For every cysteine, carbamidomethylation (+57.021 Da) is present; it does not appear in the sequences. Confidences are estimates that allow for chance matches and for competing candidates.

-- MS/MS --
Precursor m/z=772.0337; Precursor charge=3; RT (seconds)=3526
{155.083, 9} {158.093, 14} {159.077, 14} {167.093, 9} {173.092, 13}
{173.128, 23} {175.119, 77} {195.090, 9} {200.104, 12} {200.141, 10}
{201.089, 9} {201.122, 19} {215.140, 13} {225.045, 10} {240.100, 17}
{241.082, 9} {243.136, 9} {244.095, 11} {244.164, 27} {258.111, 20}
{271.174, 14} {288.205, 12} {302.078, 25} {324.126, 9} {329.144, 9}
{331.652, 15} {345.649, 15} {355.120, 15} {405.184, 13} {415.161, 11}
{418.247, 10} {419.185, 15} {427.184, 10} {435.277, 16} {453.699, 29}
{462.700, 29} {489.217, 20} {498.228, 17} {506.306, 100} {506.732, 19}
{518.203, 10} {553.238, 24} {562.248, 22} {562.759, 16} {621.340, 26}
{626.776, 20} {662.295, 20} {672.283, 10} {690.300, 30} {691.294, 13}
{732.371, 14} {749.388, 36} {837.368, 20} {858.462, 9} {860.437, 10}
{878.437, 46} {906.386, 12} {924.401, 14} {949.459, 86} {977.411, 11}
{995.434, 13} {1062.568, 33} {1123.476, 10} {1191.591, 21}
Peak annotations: y1+ = 175.119 | y2+ = 288.205 | y3+ = 435.277 | y4+ = 506.306 | y5+ = 621.340 | y6+ = 749.388 | y7+ = 878.437 | y8+ = 949.459 | y9+ = 1062.568 | y10+ = 1191.591 | b2+ = 173.092 | b6+ = 553.238 | b7+ = 690.300 | b7++ = 345.649 | b8+ = 837.368 | b8++ = 419.185 | b9+ = 924.401 | b9++ = 462.700 | b10+ = 995.434 | b10++ = 498.228 | b11+ = 1123.476 | b11++ = 562.248 | b12++ = 626.776 | y1-NH3+ = 158.093 | y2-NH3+ = 271.174 | y3-NH3+ = 418.247 | y6-NH3+ = 732.371 | y7-H2O+ = 860.437 | b2-H2O+ = 155.083 | b7-H2O+ = 672.283 | b9-H2O+ = 906.386 | b9-H2O++ = 453.699 | b10-H2O+ = 977.411 | b10-H2O++ = 489.217 | internal-TG = 159.077 | internal-GH-CO = 167.093 | internal-GH = 195.090 | internal-AQ = 200.104 | internal-AE = 201.089 | internal-EL-CO = 215.140 | internal-EL = 243.136 | internal-QD = 244.095 | internal-AQE = 329.144
Sequences that fit:
1. ATGHGEHFSAQELAEQDAFLR - confident
Chemical formula: C100H148N30O34
Calculated mass: 2313.0774 Da
Intensity explained: 75%
Bonds covered: 16 of 20
From protein: Uridylate-specific endoribonuclease (ENDOU, P21128)
Residues whose order the peaks leave open: A1-T2, G3-E6

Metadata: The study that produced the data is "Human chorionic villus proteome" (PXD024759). In terms of species, the sample is from Homo sapiens. Recorded for this sample: material: chorionic villus. Protein digestion was performed with trypsin. These spectra were measured on Q Exactive.